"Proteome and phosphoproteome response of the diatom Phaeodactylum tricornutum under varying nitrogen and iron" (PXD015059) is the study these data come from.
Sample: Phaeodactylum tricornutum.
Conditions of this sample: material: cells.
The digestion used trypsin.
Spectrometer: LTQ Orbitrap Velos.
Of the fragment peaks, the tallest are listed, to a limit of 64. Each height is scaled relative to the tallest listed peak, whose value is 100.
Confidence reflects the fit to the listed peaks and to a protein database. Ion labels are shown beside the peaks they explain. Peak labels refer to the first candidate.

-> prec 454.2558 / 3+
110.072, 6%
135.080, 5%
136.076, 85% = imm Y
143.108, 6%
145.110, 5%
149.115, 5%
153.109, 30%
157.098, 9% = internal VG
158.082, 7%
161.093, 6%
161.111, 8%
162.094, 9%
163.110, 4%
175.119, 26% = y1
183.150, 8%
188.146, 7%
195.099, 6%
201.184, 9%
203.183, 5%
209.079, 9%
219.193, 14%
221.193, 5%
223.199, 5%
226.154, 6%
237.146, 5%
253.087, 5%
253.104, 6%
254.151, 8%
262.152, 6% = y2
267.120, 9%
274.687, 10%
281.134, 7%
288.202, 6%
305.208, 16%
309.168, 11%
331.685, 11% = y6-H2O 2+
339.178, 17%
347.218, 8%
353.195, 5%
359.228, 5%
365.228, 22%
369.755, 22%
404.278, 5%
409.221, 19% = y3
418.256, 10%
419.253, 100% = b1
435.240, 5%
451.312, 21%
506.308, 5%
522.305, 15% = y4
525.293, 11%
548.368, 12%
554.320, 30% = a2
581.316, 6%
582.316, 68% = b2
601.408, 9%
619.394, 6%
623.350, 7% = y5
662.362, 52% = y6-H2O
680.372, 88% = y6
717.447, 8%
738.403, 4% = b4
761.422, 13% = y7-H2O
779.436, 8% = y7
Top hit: [+304.2054]-NYVGTLFSR [99%]
Modifications: an iTRAQ 8-plex tag on the N-terminus
Explained intensity: 56%
Cleavages seen: 8 of 8
Taxon: Phaeodactylum tricornutum
Observed mass: 1359.746 Da